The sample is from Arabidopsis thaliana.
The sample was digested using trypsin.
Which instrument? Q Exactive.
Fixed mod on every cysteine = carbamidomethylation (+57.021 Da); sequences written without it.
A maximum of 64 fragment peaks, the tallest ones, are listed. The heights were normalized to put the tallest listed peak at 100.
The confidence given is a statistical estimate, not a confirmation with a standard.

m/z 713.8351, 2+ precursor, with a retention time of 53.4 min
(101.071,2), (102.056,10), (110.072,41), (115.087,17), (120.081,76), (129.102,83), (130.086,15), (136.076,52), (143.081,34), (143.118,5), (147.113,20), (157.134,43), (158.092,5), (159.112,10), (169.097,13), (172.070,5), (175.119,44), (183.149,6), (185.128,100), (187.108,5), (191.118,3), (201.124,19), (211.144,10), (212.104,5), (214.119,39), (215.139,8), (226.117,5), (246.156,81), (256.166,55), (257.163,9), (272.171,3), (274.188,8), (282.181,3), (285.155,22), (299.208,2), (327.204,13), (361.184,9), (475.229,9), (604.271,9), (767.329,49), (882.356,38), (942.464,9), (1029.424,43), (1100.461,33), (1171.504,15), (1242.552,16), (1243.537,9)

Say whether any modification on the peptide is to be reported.
No, none to report.

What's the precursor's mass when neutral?
The m/z less the proton mass (1.00728), all multiplied by 2, is 1425.656 Da.

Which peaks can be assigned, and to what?
b2 185.128
y2 246.156
Imm-F 120.081
b3 256.166
Imm-Y 136.076
y6 767.329
y1 175.119
y8 1029.424
a2 157.134
int(AAA) 214.119
y7 882.356
int(AA) 143.081
y9 1100.461
int(AAAA) 285.155
int(AA-CO) 115.087
y11 1242.552
y10 1171.504
b4 327.204
Imm-E 102.056
y4 475.229
y3 361.184
y5 604.271
y1-NH3 158.092
a4 299.208

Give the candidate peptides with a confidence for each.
{"IAAAAFDYENDAR": 0.99}

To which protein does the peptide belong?
AT3g02420/F16B3_5 (At3g02420, Q9M898), residues 14 to 26.

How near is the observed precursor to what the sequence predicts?
The calculated m/z comes out at 713.8335, for an error of +2.2 ppm.

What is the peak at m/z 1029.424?
The peak at m/z 1029.424 is assigned to y8, which represents the last 8 residues (FDYENDAR), charge 1+.

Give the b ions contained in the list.
b2, b3 and b4.